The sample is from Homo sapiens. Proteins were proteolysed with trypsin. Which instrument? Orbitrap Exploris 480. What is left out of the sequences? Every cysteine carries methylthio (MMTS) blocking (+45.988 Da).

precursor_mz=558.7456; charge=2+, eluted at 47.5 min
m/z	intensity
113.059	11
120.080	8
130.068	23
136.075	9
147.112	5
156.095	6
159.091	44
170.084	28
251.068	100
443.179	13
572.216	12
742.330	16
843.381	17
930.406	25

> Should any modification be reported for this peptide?
None to report.

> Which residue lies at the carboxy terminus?
K, lysine.

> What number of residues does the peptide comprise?
The peptide is 9 residues long.

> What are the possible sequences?
WSTAVEFCK
Confidence: 99%

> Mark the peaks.
y1 147.112, y3 443.179, y4 572.216, y6 742.330, y7 843.381, y8 930.406, F immonium 120.080, W immonium 159.091

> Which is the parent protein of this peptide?
Complement decay-accelerating factor (CD55, P08174), residues 151 to 159.

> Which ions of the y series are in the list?
y1, y3, y4, y6, y7 and y8.

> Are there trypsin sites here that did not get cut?
No site was missed.